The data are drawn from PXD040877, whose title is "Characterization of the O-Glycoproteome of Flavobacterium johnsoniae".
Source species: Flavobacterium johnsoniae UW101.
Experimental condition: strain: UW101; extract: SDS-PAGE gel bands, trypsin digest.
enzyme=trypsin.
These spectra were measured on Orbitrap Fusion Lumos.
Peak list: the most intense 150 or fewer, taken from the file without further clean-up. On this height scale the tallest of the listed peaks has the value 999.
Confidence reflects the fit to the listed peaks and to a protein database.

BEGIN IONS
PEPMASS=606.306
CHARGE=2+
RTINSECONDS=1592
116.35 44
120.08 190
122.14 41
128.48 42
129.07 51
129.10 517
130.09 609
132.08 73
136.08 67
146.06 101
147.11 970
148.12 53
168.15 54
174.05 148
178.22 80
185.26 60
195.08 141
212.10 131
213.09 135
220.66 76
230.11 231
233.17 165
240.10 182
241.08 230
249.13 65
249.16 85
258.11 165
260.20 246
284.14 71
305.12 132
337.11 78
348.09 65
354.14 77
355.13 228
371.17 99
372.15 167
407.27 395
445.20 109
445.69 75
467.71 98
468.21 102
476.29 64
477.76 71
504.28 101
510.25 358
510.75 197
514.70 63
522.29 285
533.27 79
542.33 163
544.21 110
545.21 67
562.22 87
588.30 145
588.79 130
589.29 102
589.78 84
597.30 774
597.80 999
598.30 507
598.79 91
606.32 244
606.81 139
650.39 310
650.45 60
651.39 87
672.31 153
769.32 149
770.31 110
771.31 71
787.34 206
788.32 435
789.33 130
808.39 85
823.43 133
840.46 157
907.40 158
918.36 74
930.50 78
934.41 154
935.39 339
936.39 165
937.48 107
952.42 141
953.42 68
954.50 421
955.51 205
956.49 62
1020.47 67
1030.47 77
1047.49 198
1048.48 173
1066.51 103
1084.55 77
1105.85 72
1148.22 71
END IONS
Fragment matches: imm(F) = 120.08; y1-H2O = 129.10; y1-NH3 = 130.09; y1 = 147.11; y1 M+1 = 148.12; a2 = 230.11; b2-H2O = 240.10; b2-NH3 = 241.08; b2 = 258.11; y2 = 260.20; internal-NW[Trp->Kynurenin] = 305.12; b3-H2O = 354.14; b3-NH3 = 355.13; b3 = 372.15; y3 = 407.27; b7-H2O^2 = 467.71; b7-H2O^2 M+1 = 468.21; y7^2 = 477.76; y4-H2O = 504.28; y4 = 522.29; y8-H2O^2 = 533.27; b4-H2O = 544.21; b4-H2O M+1 = 545.21; b4 = 562.22; precursor-H2O^2 = 597.30; precursor-NH3^2 = 597.80; precursor-NH3^2 M+1 = 598.30; precursor-NH3^2 M+2 = 598.79; y5 = 650.39; y5 M+1 = 651.39; b5-H2O = 672.31; b6-H2O = 787.34; b6-NH3 = 788.32; b6-NH3 M+1 = 789.33; y6-NH3 = 823.43; y6 = 840.46; b7-H2O = 934.41; b7-NH3 = 935.39; b7-NH3 M+1 = 936.39; y7-NH3 = 937.48; b7 = 952.42; b7 M+1 = 953.42; y7 = 954.50; y7 M+1 = 955.51; b8-H2O = 1047.49; b8-H2O M+1 = 1048.48; y8-NH3 = 1066.51
ID: QENW[Trp->Kynurenin]KDFIK
Match confidence: probable
Runners-up: none
Elemental formula: C55H82N14O17
Calculated mass: 1210.5982 Da
Intensity explained: 70%
Bonds covered: 7 of 8
Neutral mass: 1210.597 Da